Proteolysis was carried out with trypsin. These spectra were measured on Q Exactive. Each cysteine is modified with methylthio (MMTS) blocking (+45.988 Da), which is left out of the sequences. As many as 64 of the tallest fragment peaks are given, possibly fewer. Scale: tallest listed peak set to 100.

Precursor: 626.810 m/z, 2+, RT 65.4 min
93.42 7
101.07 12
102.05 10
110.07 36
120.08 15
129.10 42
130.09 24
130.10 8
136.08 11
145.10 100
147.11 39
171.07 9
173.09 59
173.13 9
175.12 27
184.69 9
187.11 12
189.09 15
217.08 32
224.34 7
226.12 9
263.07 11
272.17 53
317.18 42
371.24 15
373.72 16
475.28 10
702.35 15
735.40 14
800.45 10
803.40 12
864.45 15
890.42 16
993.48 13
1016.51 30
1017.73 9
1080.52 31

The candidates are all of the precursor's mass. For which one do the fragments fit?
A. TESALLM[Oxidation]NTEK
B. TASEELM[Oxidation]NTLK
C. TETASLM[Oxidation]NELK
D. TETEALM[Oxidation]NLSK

Choose B, TASEELM[Oxidation]NTLK.

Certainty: almost certain, 99%
Ions assigned: 102.05 is E immonium, 129.10 is y(1)-H2O, 130.09 is y(1)-NH3, 145.10 is a(2), 147.11 is y(1), 173.09 is b(2), 475.28 is y(4), 735.40 is y(6), 864.45 is y(7), 993.48 is y(8), 1016.51 is y(9)-CH4SO, 1080.52 is y(9)